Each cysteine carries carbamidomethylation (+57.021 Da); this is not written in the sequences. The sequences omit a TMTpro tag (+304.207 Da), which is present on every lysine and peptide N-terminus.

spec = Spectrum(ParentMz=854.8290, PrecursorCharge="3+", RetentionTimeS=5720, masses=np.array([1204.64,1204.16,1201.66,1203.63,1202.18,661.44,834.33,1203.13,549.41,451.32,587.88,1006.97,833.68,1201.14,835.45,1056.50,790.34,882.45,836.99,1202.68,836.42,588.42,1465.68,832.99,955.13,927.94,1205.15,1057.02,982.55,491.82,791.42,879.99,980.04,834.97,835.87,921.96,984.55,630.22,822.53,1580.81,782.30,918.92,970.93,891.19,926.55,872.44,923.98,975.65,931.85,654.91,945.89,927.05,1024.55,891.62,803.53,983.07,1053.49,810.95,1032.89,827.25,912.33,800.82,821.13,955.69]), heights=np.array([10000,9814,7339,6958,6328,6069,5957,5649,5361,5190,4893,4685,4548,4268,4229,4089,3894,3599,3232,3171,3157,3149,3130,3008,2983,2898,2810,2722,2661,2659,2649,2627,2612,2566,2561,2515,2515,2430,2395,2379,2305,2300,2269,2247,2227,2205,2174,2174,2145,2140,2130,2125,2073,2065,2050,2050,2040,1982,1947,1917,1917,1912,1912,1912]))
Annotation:
y(1)+	451.32
y(3)+	982.55
y(3)++	491.82
y(4)++	549.41
b(4)+	661.44
b(6)+	975.65
b(8)+	1203.63
b(10)+	1465.68
b(11)+	1580.81
b(12)++	1006.97
b(13)++	1056.50
Call: GSIVWQEVFDDKVK [confident, 99%]
Mods: only the fixed ones
Molecular formula: C100[13C]21H191N21[15N]6O32
Calculated monoisotopic mass: 2561.4675 Da
Backbone bonds with an ion: 7 of 13
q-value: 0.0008
Precursor neutral mass: 2561.465 Da

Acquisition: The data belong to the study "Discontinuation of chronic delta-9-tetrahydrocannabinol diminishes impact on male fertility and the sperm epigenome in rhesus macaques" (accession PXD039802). Source species: Macaca mulatta. Conditions of this sample: run type: fraction series; material: seminal fluid; mixed conditions: pre-THC, moderate THC, heavy THC and post-discontinuation samples plus pooled reference. Digested with trypsin. What were the spectra measured on? Orbitrap Fusion. Fragments were measured at unit resolution, so match them within 0.5 m/z.